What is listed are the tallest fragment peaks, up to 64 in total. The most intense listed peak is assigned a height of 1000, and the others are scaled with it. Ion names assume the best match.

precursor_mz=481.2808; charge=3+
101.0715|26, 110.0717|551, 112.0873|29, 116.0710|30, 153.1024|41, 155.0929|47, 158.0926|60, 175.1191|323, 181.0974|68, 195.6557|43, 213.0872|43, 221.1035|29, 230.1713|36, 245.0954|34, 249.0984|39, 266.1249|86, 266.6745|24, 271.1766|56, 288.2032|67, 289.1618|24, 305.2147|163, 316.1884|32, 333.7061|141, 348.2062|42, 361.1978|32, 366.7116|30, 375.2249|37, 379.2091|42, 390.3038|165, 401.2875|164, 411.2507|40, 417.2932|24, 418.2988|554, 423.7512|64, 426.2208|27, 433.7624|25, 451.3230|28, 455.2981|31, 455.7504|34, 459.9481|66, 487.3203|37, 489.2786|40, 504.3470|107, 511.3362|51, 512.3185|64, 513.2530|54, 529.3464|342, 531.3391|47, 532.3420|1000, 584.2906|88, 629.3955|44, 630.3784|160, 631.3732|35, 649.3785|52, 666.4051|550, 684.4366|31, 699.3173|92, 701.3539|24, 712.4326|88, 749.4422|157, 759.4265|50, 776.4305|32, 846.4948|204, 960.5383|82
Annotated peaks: 175.12 = y1 +R, 288.20 = y2 +L, 401.29 = y3 +L, 529.35 = y4 +Q, 666.41 = y5 +H, 333.71 = y5^2, 455.75 = y7^2 +PM[Oxidation], 418.30 = b1 +[TMTpro]-L, 532.34 = b2 +N, 629.40 = b3 +P, 776.43 = b4 +M[Oxidation], 158.09 = y1-17, 271.18 = y2-17, 511.34 = y4-18, 512.32 = y4-17, 649.38 = y5-17, 749.44 = y6-64, 846.49 = y7-64, 423.75 = y7-64^2, 960.54 = y8-64, 712.43 = b4-64, 390.30 = a1, 504.35 = a2, 459.95 = precursor-64^3, 245.10 = int(PM[Oxidation]), 266.12 = int(HQ), 379.21 = int(HQL), 101.07 = immonium Q, 110.07 = immonium H, 112.09 = immonium R-17, 305.21 = tag ion
Peptide: [TMTpro]-LNPM[Oxidation]HQLLR
Match confidence: 0.99
Modified residues: a TMTpro tag on the N-terminus and oxidation on M4
Molecular formula: C57[13C]7H109N17[15N]2O16S
Backbone bonds with an ion: 8 of 8
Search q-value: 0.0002
Neutral mass: 1440.821 Da
Order not shown by the fragments: none

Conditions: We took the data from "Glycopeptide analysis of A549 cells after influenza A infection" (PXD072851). Recorded for this sample: organism: Homo sapiens; influenza A virus; strain: A549; material: cells; fraction: F14. Digested with trypsin. The method of fragmentation was HCD.